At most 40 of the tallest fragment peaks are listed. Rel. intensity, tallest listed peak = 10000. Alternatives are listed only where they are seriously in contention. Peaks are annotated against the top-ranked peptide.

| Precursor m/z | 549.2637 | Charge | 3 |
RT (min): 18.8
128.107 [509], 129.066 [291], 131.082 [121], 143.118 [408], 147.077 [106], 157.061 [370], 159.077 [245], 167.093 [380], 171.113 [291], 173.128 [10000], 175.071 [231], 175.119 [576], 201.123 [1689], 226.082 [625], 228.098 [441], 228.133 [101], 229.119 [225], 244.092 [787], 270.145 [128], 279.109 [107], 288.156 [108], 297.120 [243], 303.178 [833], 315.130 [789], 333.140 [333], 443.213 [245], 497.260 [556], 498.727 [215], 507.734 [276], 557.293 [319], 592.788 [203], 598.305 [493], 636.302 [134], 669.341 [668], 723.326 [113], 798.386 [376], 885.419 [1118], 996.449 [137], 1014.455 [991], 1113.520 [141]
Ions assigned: 175.119 y1 +R, 303.178 y2 +Q, 497.260 y3 +H[Carbamidomethyl], 598.305 y4 +T, 669.341 y5 +A, 798.386 y6 +E, 885.419 y7 +S, 443.213 y7(2+), 1014.455 y8 +E, 507.734 y8(2+), 1113.520 y9 +V, 592.788 y10(2+) +A, 636.302 y11(2+) +S, 201.123 b2 +SL, 288.156 b3 +S, 996.449 y8-18, 498.727 y8-18(2+), 270.145 b3-18, 173.128 a2, 131.082 internal-SA-28, 143.118 internal-AV-28, 147.077 internal-SS-28, 157.061 internal-SS-18, 159.077 internal-SA, 171.113 internal-AV, 175.071 internal-SS, 229.119 internal-VE, 333.140 internal-SSSA
Peptide: SLSSSAVESEATH[Carbamidomethyl]QR
Confidence in the match: 90%
PTMs: carbamidomethylation on H13
Molecular formula: C65H108N22O28
Calculated mass: 1644.7703 Da
Precursor mass error: -0.6 ppm
Bonds covered: 13 of 14
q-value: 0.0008
From protein: DNA repair protein RAD52 homolog (RAD52, P43351)
Residues: 243-257
Species: Homo sapiens
Order not shown by the fragments: S1-L2

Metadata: Organism of origin: Homo sapiens. Conditions of this sample: strain: HEK293T; material: cells; genotype: control shRNA; treatment: RAD52-FLAG bait; extract: anti-FLAG immunoprecipitation. The proteins were cleaved with trypsin. Instrument used: Q Exactive. Fragmentation used: HCD.